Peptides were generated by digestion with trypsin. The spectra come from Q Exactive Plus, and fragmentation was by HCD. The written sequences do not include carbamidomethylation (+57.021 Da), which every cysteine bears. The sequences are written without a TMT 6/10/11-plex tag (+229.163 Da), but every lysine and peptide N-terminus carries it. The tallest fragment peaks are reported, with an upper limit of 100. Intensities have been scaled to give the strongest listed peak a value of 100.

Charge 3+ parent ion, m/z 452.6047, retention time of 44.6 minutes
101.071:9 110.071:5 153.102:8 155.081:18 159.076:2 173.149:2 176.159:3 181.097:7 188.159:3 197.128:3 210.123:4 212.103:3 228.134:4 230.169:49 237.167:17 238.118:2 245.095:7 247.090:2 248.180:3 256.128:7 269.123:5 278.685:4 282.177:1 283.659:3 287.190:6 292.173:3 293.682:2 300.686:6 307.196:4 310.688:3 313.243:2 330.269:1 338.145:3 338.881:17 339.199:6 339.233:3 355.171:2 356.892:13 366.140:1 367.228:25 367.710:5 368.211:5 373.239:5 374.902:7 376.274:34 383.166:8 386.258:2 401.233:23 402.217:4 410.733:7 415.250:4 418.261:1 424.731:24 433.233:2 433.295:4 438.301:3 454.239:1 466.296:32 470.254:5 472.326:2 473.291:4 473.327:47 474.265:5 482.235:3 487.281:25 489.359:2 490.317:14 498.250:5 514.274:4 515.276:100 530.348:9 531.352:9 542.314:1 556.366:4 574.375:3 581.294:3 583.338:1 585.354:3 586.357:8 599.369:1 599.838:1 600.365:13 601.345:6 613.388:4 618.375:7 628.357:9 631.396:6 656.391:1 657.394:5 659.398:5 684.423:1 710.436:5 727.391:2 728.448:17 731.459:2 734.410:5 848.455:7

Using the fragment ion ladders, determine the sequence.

Given a precursor m/z of 452.6047 and a charge of 3+, the neutral mass equals 1354.792 Da.

y ions: C-terminus first, starting mass water plus a proton (19.018):
y1 376.274: +357.256 = K(+229.16)
y2 473.327: +97.053 = P
y3 574.375: +101.048 = T
y4 631.396: +57.021 = G
y5 728.448: +97.052 = P
Final y -> MH+: 627.35 = an unassigned stretch

b ladder from the N-terminus, baseline proton = 1.007:
b1 287.190: +286.183 = G with the terminal +229.16
b2 401.233: +114.043 = N
b3 515.276: +114.043 = N
b4 628.357: +113.081 = L/I

The matched peptide reads GNNIPGTPK and has a calculated mass of 1354.797 Da. These steps cannot tell L from I.

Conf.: 99%
What each peak is: {"155.081": "int PG", "159.076": "int GT", "228.134": "int NI", "230.169": "cleaved tag", "237.167": "y2²⁺", "238.118": "int PGT-H2O", "256.128": "int PGT", "278.685": "y3-H2O²⁺", "287.190": "b1", "307.196": "y4-H2O²⁺", "373.239": "a2", "376.274": "y1", "401.233": "b2", "473.327": "y2", "487.281": "a3", "498.250": "b3-NH3", "515.276": "b3", "556.366": "y3-H2O", "574.375": "y3", "600.365": "a4", "613.388": "y4-H2O", "628.357": "b4", "631.396": "y4", "710.436": "y5-H2O", "728.448": "y5"}